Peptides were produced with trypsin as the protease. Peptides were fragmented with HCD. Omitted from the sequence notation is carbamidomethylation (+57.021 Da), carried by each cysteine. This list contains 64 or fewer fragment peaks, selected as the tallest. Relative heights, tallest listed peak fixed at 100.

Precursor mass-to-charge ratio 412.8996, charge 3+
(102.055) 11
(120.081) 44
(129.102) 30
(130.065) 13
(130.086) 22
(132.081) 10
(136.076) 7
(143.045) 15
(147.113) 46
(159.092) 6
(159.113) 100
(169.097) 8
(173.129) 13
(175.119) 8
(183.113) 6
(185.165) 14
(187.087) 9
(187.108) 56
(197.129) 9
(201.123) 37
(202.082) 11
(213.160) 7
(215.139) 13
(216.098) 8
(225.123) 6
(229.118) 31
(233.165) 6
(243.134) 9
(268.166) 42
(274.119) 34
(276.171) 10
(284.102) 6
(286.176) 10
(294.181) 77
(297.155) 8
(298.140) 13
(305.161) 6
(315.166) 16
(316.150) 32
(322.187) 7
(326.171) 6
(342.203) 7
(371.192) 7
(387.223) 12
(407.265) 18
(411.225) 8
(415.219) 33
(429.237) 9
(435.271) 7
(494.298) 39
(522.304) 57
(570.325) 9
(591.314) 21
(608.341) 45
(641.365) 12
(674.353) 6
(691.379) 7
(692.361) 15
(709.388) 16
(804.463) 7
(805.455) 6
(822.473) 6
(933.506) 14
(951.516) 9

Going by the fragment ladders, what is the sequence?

The 3+ precursor at m/z 412.8996 corresponds to a neutral mass of 1235.677 Da.

y ladder from the C-terminus, baseline water + proton = 19.018:
y1 147.113: +128.095 = K
y2 294.181: +147.068 = F
y3 407.265: +113.084 = L/I
y4 494.298: +87.033 = S
y5 608.341: +114.043 = N
y6 709.388: +101.047 = T
y7 822.473: +113.085 = L/I
y8 951.516: +129.043 = E
Intact peptide (MH+) less the final y ion: 285.17 = an unassigned stretch

Here is the b series, read from the N-terminus and starting from a proton (1.007):
b2 187.108: +186.101 = a gap consistent with S + V
b3 286.176: +99.068 = V
b4 415.219: +129.043 = E

So far the sequence reads <186.101>VELTNSLFK, with masses in place of the unread parts. L is written for L/I.

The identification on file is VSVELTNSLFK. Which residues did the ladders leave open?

The gap of 186.101 is VS, calculated 186.100.
The peptide's calculated mass is 1235.676 Da.

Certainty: 0.99
Interpreted peaks: 159.113 [a2] | 294.181 [y2] | 187.108 [b2] | 147.113 [y1] | 608.341 [y5] | 120.081 [imm. F] | 268.166 [b3-H2O] | 494.298 [y4] | 201.123 [internal-SL] | 415.219 [b4] | 316.150 [internal-SVE] | 229.118 [internal-VE] | 129.102 [y1-H2O] | 130.086 [y1-NH3] | 591.314 [y5-NH3] | 407.265 [y3] | 315.166 [internal-NSL] | 709.388 [y6] | 692.361 [y6-NH3] | 933.506 [y8-H2O] | 298.140 [internal-SVE-H2O] | 173.129 [internal-SL-CO] | 215.139 [internal-LT] | 387.223 [a4] | 102.055 [imm. E] | 202.082 [internal-NS] | 286.176 [b3] | 276.171 [y2-H2O] | 197.129 [internal-LT-H2O] | 951.516 [y8] | 243.134 [internal-EL] | 429.237 [internal-SVEL] | 169.097 [b2-H2O] | 216.098 [internal-TN] | 297.155 [internal-NSL-H2O] | 342.203 [internal-VEL] | 804.463 [y7-H2O] | 691.379 [y6-H2O] | 183.113 [internal-SL-H2O] | 225.123 [internal-EL-H2O] | 822.473 [y7]